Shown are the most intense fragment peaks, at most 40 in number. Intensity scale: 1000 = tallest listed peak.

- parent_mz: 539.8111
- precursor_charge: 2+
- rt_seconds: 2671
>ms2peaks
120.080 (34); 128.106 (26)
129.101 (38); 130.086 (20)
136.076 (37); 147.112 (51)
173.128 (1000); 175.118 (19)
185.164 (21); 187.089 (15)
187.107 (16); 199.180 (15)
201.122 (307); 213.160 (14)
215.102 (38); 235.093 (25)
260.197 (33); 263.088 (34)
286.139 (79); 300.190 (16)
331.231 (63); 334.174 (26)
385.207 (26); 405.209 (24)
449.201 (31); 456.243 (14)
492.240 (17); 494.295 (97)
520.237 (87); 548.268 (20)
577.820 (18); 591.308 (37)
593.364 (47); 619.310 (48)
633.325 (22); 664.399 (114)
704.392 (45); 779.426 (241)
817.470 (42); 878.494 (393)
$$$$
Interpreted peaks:
| m/z | ion |
|---|---|
| 147.112 | y1 +K |
| 260.197 | y2 +I |
| 331.231 | y3 +A |
| 494.295 | y4 +Y |
| 593.364 | y5 +V |
| 664.399 | y6 +A |
| 779.426 | y7 +D |
| 878.494 | y8 +V |
| 201.122 | b2 +SI |
| 300.190 | b3 +V |
| 129.101 | y1-H2O |
| 130.086 | y1-NH3 |
| 173.128 | a2 |
| 185.164 | IV-CO internal |
| 187.107 | VD-CO internal |
| 213.160 | IV internal |
| 215.102 | VD internal |
| 286.139 | VDA internal |
| 334.174 | AVY internal |
| 385.207 | VDAV internal |
| 405.209 | AVYA internal |
| 449.201 | DAVY internal |
| 136.076 | Y immonium |
Match: SIVDAVYAIK
Confidence: firm
Elemental formula: C50H83N11O15 | Precursor error: +0.6 ppm | Explained intensity: 84% | Backbone bonds with an ion: 8 of 9 | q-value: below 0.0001 | From protein: SH3 domain-containing protein (pix-1, Q21430) | Organism: Caenorhabditis elegans | Precursor neutral mass: 1077.608 Da

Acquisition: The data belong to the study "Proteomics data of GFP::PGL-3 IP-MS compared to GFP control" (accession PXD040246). Organism(s): Caenorhabditis elegans. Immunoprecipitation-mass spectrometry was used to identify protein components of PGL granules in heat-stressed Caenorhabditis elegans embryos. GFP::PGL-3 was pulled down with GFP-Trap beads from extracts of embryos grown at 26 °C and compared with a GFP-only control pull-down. Sample conditions: material: embryos; treatment: heat stress (26 °C); extract: GFP-Trap immunoprecipitation. The protein sample was treated with trypsin for digestion. Instrument = Orbitrap Exploris 480; fragmentation = HCD.